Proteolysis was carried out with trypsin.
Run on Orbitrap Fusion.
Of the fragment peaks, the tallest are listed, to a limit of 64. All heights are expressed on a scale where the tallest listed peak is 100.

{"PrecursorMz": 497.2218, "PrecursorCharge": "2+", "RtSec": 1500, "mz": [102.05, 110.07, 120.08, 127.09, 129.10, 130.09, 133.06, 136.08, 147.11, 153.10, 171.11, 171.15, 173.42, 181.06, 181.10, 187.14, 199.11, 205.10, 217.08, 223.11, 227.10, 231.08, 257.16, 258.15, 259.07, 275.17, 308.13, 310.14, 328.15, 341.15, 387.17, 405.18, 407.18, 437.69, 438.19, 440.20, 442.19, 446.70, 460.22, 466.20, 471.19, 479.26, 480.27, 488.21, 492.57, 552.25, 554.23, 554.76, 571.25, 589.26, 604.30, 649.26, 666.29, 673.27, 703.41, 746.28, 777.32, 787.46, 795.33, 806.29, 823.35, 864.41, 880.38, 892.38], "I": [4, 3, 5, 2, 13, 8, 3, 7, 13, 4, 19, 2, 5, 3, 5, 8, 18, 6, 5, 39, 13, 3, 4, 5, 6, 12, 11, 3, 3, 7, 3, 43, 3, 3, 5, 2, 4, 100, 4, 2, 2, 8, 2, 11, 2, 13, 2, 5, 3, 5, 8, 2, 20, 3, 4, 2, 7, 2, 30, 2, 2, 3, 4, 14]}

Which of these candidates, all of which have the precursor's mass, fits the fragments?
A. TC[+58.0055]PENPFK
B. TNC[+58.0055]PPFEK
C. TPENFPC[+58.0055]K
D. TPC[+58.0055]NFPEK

(C)

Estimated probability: 99%
Peak assignments: 147.11: y1 | 308.13: y2 | 405.18: y3 | 552.25: y4 | 666.29: y5 | 795.33: y6 | 892.38: y7 | 446.70: y7++ | 199.11: b2 | 328.15: b3 | 442.19: b4 | 589.26: b5 | 129.10: y1-H2O | 130.09: y1-NH3 | 387.17: y3-H2O | 649.26: y5-NH3 | 777.32: y6-H2O | 437.69: y7-H2O++ | 181.10: b2-H2O | 310.14: b3-H2O | 571.25: b5-H2O | 171.11: a2 | 488.21: precursor-H2O++ | 227.10: PE internal | 231.08: PC[+58.0055]-CO internal | 259.07: PC[+58.0055] internal | 341.15: PEN internal | 746.28: PENFPC[+58.0055] internal | 102.05: immonium E | 120.08: immonium F